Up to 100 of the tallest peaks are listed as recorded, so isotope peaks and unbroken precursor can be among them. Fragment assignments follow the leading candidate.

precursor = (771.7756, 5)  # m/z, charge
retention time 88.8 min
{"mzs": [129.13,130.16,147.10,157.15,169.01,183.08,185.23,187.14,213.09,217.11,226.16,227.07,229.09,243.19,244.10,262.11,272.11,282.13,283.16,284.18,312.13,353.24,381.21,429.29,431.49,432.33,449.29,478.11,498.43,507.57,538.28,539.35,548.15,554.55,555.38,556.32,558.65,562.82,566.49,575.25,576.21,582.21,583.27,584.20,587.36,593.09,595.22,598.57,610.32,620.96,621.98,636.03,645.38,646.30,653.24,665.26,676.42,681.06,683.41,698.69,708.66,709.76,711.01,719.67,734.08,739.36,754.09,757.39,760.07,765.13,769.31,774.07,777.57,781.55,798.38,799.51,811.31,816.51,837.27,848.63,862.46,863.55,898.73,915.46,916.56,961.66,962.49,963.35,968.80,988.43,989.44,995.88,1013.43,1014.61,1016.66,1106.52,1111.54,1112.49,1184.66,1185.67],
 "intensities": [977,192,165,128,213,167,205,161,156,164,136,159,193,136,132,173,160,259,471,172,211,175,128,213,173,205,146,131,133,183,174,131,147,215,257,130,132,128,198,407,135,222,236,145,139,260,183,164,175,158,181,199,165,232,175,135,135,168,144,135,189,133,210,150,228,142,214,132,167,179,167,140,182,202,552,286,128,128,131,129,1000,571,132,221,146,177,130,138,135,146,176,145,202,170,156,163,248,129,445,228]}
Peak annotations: y1+ at 147.10, y2+ at 262.11, y4+ at 478.11, y5+ at 575.25, y6+ at 646.30, y9+ at 988.43, y11+ at 1184.66, y19++ at 1016.66, b2+ at 217.11, b8+ at 1013.43, y1-H2O+ at 129.13, b15++ or b23+++ at 848.63, b8-H3PO4+ or y17-H2O++ at 915.46, y5+ isotope at 576.21, y11+ isotope at 1185.67
Proposed sequence: SEEERKSS[Phospho]PISNEAAKPSFSFPGKPVDVQAPTDDK
P(correct): 0.55
Not ruled out: SEEERKS[Phospho]SPISNEAAKPSFSFPGKPVDVQAPTDDK 0.25; S[Phospho]EEERKSSPISNEAAKPSFSFPGKPVDVQAPTDDK 0.10; SEEERKSSPIS[Phospho]NEAAKPSFSFPGKPVDVQAPTDDK 0.10
Measured neutral mass: 3853.842 Da

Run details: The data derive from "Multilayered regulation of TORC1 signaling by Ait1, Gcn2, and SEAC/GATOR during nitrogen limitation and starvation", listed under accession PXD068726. Source organism: Saccharomyces cerevisiae. Proteolysis was carried out with trypsin. Spectrometer: Orbitrap Fusion Lumos. The fragment scans are low resolution (about ±0.5 m/z).